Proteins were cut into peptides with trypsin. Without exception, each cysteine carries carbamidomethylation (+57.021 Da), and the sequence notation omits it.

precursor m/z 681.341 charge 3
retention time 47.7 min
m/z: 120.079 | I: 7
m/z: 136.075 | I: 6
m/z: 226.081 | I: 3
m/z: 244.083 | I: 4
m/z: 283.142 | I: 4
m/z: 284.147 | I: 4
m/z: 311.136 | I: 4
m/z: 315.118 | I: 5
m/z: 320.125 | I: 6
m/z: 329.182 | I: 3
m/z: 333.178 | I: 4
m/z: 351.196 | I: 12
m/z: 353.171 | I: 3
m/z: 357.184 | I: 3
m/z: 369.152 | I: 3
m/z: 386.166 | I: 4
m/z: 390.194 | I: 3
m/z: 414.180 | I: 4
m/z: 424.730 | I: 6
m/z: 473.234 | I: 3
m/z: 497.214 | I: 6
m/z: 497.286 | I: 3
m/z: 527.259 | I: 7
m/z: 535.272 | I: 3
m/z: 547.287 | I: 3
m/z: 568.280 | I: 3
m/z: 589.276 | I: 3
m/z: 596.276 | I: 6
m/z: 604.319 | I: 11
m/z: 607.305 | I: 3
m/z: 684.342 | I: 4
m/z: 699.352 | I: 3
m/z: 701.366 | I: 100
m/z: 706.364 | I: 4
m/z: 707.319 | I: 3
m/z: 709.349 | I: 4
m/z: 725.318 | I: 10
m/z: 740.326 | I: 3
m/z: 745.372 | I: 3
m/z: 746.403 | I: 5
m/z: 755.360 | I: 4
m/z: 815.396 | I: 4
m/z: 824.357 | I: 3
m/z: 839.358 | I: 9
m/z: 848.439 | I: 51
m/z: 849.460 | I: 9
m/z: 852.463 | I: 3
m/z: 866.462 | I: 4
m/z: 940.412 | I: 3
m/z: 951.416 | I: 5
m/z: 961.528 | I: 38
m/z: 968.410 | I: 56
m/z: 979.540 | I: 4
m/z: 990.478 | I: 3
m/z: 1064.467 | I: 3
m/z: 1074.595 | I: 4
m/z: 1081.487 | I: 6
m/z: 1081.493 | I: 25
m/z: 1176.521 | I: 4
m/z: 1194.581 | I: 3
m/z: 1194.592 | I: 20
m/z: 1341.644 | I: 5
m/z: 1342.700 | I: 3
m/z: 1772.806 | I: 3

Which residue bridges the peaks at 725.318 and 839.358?
A gap of 114.040 fits asparagine (N), residue mass 114.043.

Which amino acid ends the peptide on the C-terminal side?
Arginine [R].

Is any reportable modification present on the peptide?
The answer is no.

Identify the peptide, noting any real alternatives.
1. GSSHQVENEILFPGCVLR	0.99

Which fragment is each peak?
604.319 (y(5)), 701.366 (y(6)), 351.196 (y(6)(2+)), 848.439 (y(7)), 424.730 (y(7)(2+)), 961.528 (y(8)), 1074.595 (y(9)), 369.152 (b(4)), 497.214 (b(5)), 596.276 (b(6)), 725.318 (b(7)), 839.358 (b(8)), 968.410 (b(9)), 1081.493 (b(10)), 1194.581 (b(11)), 1341.644 (b(12)), 684.342 (y(6)-17), 707.319 (b(7)-18), 1064.467 (b(10)-17), 589.276 (b(11)-17(2+)), 568.280 (a(6)), 940.412 (a(9)), 414.180 (internal PGCV), 120.079 (F immonium)

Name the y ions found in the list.
y5, y6, y7, y8 and y9.

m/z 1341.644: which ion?
The peak at m/z 1341.644 is b(12): the first 12 residues (GSSHQVENEILF), charge 1+.

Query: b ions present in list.
b4, b5, b6, b7, b8, b9, b10, b11 and b12.

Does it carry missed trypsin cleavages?
No missed cleavages.